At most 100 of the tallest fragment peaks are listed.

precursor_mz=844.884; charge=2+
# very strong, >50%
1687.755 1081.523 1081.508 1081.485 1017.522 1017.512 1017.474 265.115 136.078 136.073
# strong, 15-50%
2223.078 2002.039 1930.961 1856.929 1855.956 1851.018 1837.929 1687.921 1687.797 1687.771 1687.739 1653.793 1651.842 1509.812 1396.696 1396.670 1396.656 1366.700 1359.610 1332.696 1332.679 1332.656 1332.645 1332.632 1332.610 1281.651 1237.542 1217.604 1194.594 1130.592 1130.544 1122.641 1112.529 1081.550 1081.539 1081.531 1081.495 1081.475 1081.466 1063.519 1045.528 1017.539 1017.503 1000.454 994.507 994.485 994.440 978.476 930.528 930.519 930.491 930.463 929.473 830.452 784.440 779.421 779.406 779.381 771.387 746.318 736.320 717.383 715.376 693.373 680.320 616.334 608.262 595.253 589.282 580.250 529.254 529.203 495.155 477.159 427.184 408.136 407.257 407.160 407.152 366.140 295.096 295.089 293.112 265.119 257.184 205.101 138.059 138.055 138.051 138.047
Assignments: 295.096 y2 | 680.320 y5 | 779.381 y6 | 994.440 y8 | 1081.495 y9 | 1194.594 y10 | 1281.651 y11 | 1396.656 y12 | 293.112 b2 | 408.136 b3 | 495.155 b4 | 608.262 b5 | 715.376 y6-CH4SO | 930.463 y8-CH4SO | 1017.503 y9-CH4SO | 1063.519 y9-H2O | 1130.592 y10-CH4SO | 589.282 y10-NH3++ | 1217.604 y11-CH4SO | 1332.645 y12-CH4SO | 477.159 b4-H2O | 265.119 a2 | 136.078 immonium Y
Proposed peptide: YEDSLSSQVRTQM[+15.9949]E (99%)
PTMs: oxidation on M13 | Theoretical neutral mass: 1687.7359 Da | Intensity explained: 22% | Backbone bonds with an ion: 8 of 13 | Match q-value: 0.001 | From protein: Integral membrane protein 2C (ITM2C, Q9NQX7) | Position in protein: 100-113 | Observed mass: 1687.753 Da

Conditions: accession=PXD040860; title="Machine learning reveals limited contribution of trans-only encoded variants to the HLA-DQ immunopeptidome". Sample origin: Homo sapiens. Sample details: run type: fraction series; strain: IHW09013; material: HLA-homozygous B lymphoblastoid cells; medium: RPMI with 15% fetal bovine serum and sodium pyruvate; extract: HLA-DQ-bound peptides (SPVL3 antibody affinity eluate); fraction: RP-HPLC fraction 19. These are peptides measured without any protease digest. The spectra were recorded on TripleTOF 5600.